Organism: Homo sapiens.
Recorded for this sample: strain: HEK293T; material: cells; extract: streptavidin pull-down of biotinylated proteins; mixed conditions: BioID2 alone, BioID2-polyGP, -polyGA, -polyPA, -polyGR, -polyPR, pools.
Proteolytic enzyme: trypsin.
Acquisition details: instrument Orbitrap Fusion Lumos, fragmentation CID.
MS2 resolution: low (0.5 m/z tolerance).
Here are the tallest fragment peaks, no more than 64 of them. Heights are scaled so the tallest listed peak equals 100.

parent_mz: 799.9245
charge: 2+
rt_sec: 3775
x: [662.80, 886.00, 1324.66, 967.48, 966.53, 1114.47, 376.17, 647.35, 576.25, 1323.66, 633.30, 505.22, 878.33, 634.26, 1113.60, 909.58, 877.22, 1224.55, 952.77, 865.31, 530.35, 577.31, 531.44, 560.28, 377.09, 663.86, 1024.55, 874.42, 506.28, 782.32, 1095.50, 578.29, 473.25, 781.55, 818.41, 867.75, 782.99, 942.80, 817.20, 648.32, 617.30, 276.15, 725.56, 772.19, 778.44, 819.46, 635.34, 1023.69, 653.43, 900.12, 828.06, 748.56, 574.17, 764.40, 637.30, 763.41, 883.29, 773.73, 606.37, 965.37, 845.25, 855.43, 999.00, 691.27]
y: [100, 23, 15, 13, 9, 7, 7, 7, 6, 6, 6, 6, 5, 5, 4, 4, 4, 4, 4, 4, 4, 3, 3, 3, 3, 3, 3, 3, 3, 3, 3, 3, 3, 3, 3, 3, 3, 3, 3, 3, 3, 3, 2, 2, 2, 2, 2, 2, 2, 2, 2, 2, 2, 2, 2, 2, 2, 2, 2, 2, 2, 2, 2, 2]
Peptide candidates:
- FQPLFGDFAAEK(+229.16) (prob. 0.99)
Calculated mass: 1597.8343 Da; Precursor error: +0.1 ppm; Explained intensity: 47%; Source protein: Ribosome biogenesis regulatory protein homolog (RRS1, Q15050); Location: 254-265; Taxon: Homo sapiens; Precursor neutral mass: 1597.834 Da
Labelled peaks: 662.80 is y10^2, 966.53 is y7, 376.17 is y1, 647.35 is y4, 576.25 is y3, 1323.66 is y10, 633.30 is b5, 505.22 is y2, 1113.60 is y8, 909.58 is y6, 1095.50 is y8-H2O, 648.32 is y4 13C, 276.15 is b2